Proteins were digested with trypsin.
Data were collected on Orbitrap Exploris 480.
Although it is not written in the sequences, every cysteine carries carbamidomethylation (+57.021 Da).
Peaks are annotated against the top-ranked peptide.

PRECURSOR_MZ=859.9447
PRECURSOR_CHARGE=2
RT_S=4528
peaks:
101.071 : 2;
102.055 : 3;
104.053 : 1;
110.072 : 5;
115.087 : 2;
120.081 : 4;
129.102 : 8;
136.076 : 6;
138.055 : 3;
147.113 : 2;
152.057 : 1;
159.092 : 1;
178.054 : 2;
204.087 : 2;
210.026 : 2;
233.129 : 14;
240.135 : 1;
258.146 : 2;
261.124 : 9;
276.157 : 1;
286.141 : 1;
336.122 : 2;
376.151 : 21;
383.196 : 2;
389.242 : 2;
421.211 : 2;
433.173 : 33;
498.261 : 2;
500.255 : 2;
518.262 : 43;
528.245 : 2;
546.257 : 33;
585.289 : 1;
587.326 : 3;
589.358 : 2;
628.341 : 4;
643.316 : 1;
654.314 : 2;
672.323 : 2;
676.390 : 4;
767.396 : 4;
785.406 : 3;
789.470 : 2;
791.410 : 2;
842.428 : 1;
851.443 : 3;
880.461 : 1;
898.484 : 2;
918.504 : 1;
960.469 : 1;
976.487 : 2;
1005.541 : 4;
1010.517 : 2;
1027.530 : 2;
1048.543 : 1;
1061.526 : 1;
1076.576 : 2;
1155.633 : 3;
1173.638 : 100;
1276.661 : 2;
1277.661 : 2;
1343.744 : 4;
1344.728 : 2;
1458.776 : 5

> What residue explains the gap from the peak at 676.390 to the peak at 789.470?
It works out to 113.080, which fits leucine or isoleucine (L/I) (residue mass 113.084).

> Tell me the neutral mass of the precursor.
Neutral mass: 1717.875 Da; formula: (m/z − 1.00728) × 2.

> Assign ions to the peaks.
y1 (147.113) | y2 (276.157) | y3 (389.242) | y5 (589.358) | y6 (676.390) | y7 (789.470) | y8 (918.504) | y9 (1005.541) | y10 (1076.576) | y11 (1173.638) | y11++ (587.326) | y13 (1343.744) | y14 (1458.776) | b2 (261.124) | b3 (376.151) | b4 (433.173) | b5 (546.257) | b6 (643.316) | y1-H2O (129.102) | y2-H2O (258.146) | y11-H2O (1155.633) | b5-H2O (528.245) | a2 (233.129) | a5 (518.262) | prec-NH3++ (851.443) | int(DGI) (286.141) | int(YDG) (336.122) | int(DGIP) (383.196) | int(PASEIS) (585.289) | imm E (102.055) | imm Y (136.076)

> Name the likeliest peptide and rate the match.
PYDGIPASEISSILEK
Probability: 99%

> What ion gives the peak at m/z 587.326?
mz=587.326; ion=y11++; description=the last 11 residues (PASEISSILEK), charge 2+

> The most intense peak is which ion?
The signal at m/z 1173.638 is annotated y11: the last 11 residues (PASEISSILEK), charge 1+.

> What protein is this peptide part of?
Epidermal growth factor receptor (EGFR, P00533), residues 914 to 929.